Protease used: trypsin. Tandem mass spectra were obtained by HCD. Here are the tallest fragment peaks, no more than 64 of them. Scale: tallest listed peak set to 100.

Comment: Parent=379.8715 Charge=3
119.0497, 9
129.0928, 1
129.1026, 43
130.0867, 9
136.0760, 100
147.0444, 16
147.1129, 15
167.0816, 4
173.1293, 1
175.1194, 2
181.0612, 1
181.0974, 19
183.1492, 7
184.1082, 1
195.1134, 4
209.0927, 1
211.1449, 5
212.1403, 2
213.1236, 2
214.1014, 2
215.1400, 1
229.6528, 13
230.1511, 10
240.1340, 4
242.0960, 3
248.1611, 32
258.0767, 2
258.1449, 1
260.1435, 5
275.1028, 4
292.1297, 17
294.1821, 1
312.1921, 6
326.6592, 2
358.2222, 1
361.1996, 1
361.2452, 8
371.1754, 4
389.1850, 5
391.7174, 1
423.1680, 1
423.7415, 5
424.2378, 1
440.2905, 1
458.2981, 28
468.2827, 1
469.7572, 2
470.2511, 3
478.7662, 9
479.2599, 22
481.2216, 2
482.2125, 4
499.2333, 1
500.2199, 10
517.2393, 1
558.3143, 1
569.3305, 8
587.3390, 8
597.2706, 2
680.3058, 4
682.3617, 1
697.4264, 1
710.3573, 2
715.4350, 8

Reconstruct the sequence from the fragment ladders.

The neutral mass is 1136.593 Da for the 3+ precursor at m/z 379.8715.

y fragments, read from the C-terminus, starting with one water and one proton (19.018):
y1 147.1129: +128.0951 = K
y2 248.1611: +101.0482 = T
y3 361.2452: +113.0841 = L/I
y4 458.2981: +97.0529 = P
y5 587.3390: +129.0409 = E
y6 715.4350: +128.0960 = K
Remainder from the last y ion to MH+: 422.16 = a gap, left open

Starting from a proton (1.007), the b series reads from the N-terminus:
b2 292.1297: +291.1224 = a gap that could be Q + Y
b3 423.1680: +131.0383 = M
b5 680.3058: +257.1378 = a gap that could be E + K, or R + T

Reading, N- to C-terminus: {291.1224}MKEPLTK (unresolved stretches are given as masses). L is written for L/I.

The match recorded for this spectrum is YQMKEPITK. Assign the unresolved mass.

The gap of 291.1224 is YQ, calculated 291.122.
The whole peptide comes to 1136.590 Da, against 1136.593 measured.

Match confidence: 0.99
Annotation:
- 147.1129: y1
- 248.1611: y2
- 361.2452: y3
- 458.2981: y4
- 229.6528: y4^2
- 587.3390: y5
- 715.4350: y6
- 358.2222: y6^2
- 423.7415: y7^2
- 292.1297: b2
- 423.1680: b3
- 680.3058: b5
- 389.1850: b6^2
- 129.1026: y1-18
- 130.0867: y1-17
- 230.1511: y2-18
- 440.2905: y4-18
- 569.3305: y5-18
- 697.4264: y6-18
- 478.7662: y8-18^2
- 479.2599: y8-17^2
- 275.1028: b2-17
- 183.1492: internal PI-28
- 211.1449: internal PI
- 215.1400: internal IT
- 240.1340: internal KE-18
- 258.1449: internal KE
- 260.1435: internal MK
- 294.1821: internal PIT-18
- 312.1921: internal PIT
- 468.2827: internal KEPI
- 136.0760: Imm-Y